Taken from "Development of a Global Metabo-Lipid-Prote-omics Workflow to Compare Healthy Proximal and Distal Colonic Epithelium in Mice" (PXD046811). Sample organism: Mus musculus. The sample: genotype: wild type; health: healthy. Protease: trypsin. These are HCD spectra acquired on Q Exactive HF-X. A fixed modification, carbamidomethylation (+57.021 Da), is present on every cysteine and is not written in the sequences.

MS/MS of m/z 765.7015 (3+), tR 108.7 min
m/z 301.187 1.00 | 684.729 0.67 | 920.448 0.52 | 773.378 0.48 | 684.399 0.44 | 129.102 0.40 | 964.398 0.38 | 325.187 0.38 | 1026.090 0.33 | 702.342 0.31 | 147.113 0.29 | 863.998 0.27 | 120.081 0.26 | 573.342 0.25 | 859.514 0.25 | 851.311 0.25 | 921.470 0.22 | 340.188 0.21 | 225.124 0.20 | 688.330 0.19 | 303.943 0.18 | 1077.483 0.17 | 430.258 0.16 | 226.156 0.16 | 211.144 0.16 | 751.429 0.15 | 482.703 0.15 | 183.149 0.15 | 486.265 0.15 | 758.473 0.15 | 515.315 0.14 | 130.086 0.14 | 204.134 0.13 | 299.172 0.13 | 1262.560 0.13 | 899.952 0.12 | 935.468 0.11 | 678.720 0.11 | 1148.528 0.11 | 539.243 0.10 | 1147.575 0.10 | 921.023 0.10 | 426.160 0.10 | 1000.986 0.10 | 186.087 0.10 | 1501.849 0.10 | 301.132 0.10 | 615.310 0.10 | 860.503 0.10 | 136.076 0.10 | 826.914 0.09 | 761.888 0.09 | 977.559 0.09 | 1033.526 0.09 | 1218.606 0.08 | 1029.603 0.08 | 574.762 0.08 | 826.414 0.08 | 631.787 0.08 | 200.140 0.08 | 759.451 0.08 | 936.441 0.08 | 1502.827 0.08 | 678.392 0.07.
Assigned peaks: y1 +K at 147.113, y2 +G at 204.134, y3 +P at 301.187, y5 +GQ at 486.265, y6 +E at 615.310, y7 +S at 702.342, y8 +A at 773.378, y9 +F at 920.448, y10 +L at 1033.526, y11 +N at 1147.575, y12 +A at 1218.606, b2 +YH at 301.132, b7 at 851.311, b7(2+) at 426.160, b8 +L at 964.398, b8(2+) at 482.703, b9 +L at 1077.483, b9(2+) at 539.243, b10 +A at 1148.528, b10(2+) at 574.762, b11 +N at 1262.560, b11(2+) at 631.787, b12(2+) +L at 688.330, y1-H2O at 129.102, y1-NH3 at 130.086, internal AN at 186.087, internal LAN at 299.172, Imm-F at 120.081, Imm-Y at 136.076
Top hit: YHDFGCALLANLFASEGQPGK - 0.99
Theoretical neutral mass: 2294.0790 Da
Precursor error: +1.6 ppm
Intensity explained: 51%
Cleavages seen: 14 of 20
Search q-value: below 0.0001
Neutral mass: 2294.083 Da
Order not shown by the fragments: Y1-H2, D3-A7, G17-Q18